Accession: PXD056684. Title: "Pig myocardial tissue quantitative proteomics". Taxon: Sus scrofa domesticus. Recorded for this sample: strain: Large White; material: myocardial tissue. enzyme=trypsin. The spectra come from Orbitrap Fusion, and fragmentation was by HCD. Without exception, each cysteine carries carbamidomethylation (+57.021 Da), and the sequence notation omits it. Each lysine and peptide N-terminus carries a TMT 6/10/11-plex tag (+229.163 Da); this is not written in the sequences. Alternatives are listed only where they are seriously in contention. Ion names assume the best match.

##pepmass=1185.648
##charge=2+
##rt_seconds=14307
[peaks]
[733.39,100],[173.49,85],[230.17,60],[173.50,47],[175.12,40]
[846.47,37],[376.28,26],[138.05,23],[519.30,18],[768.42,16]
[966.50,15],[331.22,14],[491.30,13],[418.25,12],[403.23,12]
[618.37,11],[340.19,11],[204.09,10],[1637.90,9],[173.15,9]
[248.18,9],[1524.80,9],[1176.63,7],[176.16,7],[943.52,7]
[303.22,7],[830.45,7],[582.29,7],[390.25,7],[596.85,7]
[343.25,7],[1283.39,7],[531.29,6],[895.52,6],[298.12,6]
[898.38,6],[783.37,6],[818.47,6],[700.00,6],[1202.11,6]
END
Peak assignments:
- y1, 175.12
- cleaved tag, 230.17
- a1, 303.22
- b1, 331.22
- internal PIE, 340.19
- a2, 390.25
- y3, 403.23
- b2, 418.25
- a3, 491.30
- b3, 519.30
- y4, 531.29
- internal PIENQ, 582.29
- b4, 618.37
- b5, 733.39
- y6, 830.45
- b6, 846.47
- b7, 943.52
- precursor-H2O 2+, 1176.63
- y12, 1524.80
- y13, 1637.90
Sequence: TSTVDLPIENQLLWQIDR
How sure: very strong, 99%
Calculated mass: 2369.2794 Da
Matched intensity: 56%
Bonds covered: 11 of 17
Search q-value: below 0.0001
Order not fixed by the main ion series: I8-L12, L13-W14, I16-D17